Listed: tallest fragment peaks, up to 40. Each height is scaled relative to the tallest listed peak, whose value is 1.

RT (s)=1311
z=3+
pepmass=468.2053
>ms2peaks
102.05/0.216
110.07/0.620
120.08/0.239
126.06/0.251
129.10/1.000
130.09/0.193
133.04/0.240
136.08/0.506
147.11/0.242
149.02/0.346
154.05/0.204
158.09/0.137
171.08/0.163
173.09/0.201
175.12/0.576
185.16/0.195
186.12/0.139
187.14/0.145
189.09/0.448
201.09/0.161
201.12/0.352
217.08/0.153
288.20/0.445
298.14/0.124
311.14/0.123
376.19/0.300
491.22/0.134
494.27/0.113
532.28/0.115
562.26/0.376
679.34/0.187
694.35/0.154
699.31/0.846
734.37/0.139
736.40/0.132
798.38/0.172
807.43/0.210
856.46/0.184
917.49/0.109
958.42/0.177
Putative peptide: SEDLC[Carbamidomethyl]VHADSNR
Confidence in the match: 99%
Competing matches: none close
Precursor mass error: -0.2 ppm; Share of listed intensity explained: 41%; Backbone bonds with an ion: 8 of 11; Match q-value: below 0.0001; From protein: SHSP domain-containing protein (A0A5K4F2Q3); Order taken from the database: S1-E2, D3-L4, S10-N11
Assigned peaks: 102.05: immonium E; 110.07: immonium H; 133.04: immonium C(cam); 158.09: y1-NH3; 175.12: y1; 189.09: a2; 217.08: b2; 376.19: y3; 491.22: y4; 562.26: y5; 699.31: y6; 798.38: y7; 958.42: y8

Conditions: The sample was sourced from Schistosoma mansoni. Digestion protease: trypsin.